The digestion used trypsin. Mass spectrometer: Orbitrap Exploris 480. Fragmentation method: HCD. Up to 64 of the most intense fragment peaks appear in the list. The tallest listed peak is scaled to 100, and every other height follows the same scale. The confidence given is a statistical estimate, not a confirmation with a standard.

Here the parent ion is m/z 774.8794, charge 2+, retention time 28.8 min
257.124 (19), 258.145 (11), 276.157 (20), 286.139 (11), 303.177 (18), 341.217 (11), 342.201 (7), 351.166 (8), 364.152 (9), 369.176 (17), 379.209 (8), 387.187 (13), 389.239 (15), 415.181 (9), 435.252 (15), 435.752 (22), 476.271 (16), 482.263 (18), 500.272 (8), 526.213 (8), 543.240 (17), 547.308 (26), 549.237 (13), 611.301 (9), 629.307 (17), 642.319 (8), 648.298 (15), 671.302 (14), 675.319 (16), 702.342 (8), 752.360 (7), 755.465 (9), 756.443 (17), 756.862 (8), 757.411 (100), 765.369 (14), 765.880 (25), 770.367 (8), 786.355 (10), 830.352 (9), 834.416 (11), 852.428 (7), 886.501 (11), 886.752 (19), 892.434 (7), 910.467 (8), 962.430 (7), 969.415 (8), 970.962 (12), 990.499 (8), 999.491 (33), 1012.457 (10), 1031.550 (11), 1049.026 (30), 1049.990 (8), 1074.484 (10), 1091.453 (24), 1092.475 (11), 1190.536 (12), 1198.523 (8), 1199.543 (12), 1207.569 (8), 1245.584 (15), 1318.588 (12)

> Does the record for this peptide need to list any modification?
None to report.

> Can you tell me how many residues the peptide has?
Residues: 14.

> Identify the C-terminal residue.
Leucine or isoleucine [L/I].

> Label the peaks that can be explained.
m/z 257.124: b3
m/z 549.237: b5
m/z 648.298: b6
m/z 962.430: b9
m/z 1091.453: b10
m/z 1190.536: b11
m/z 1318.588: b12
m/z 341.217: y3-H2O
m/z 342.201: y3-NH3
m/z 830.352: b8-NH3
m/z 765.880: prec-H2O++

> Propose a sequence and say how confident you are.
{"GQAYEVQADEVQVL": 0.99}